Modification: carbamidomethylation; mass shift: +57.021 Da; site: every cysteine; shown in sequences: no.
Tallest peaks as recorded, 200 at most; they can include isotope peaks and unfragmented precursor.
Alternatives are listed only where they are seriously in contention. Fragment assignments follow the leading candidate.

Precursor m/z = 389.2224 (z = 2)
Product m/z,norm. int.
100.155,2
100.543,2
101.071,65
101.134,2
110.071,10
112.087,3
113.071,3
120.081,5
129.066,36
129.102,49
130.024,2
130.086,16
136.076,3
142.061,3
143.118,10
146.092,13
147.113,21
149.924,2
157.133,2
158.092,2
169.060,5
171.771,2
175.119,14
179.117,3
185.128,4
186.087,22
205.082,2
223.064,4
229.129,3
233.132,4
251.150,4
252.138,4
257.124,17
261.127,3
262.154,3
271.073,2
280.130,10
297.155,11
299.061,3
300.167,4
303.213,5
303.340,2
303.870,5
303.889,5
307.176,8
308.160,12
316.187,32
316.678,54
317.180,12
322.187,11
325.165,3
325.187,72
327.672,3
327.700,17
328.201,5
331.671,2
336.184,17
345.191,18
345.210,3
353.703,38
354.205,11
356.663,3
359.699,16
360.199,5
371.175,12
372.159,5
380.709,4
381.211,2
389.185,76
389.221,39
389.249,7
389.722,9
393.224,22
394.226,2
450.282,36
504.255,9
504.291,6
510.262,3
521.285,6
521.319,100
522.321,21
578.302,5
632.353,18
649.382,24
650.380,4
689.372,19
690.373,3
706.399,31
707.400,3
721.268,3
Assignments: 147.113 (y1), 303.213 (y2), 450.282 (y3), 521.319 (y4), 649.382 (y5), 706.399 (y6), 353.703 (y6²⁺), 129.066 (b2), 257.124 (b3), 129.102 (y1-H2O), 130.086 (y1-NH3), 504.291 (y4-NH3), 632.353 (y5-NH3), 316.678 (y5-NH3²⁺), 689.372 (y6-NH3), 345.191 (y6-NH3²⁺), 101.071 (a2), 229.129 (a3), 380.709 (precursor-NH3²⁺), 389.221 (precursor²⁺), 158.092 (int(GQ-CO)), 186.087 (int(GQ)), 112.087 (immonium R-NH3), 120.081 (immonium F), 317.180 (y5-NH3²⁺ isotope), 354.205 (y6²⁺ isotope), 381.211 (precursor-NH3²⁺ isotope), 389.722 (precursor²⁺ isotope), 522.321 (y4 isotope), 650.380 (y5 isotope), 690.373 (y6-NH3 isotope), 707.400 (y6 isotope)
Peptide matches:
* AGQAFRK, 0.99
Mods: none
Theoretical neutral mass: 776.4293 Da
Mass error: +1.2 ppm
Explained intensity: 58%
From protein: 10 kDa heat shock protein, mitochondrial (HSPE1, P61604)
Observed mass: 776.430 Da
Order not shown by the fragments: none

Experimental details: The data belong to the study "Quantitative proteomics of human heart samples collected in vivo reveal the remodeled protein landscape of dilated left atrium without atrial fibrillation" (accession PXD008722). Source organism: Homo sapiens. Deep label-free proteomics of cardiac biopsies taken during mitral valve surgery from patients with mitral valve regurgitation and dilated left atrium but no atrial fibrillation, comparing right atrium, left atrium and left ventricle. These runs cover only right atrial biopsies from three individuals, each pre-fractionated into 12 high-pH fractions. Recorded for this sample: material: right atrium biopsy; clinical group: mitral valve regurgitation; fraction: 1. Proteins were subjected to digestion with trypsin. Acquisition details: instrument Q Exactive, fragmentation HCD.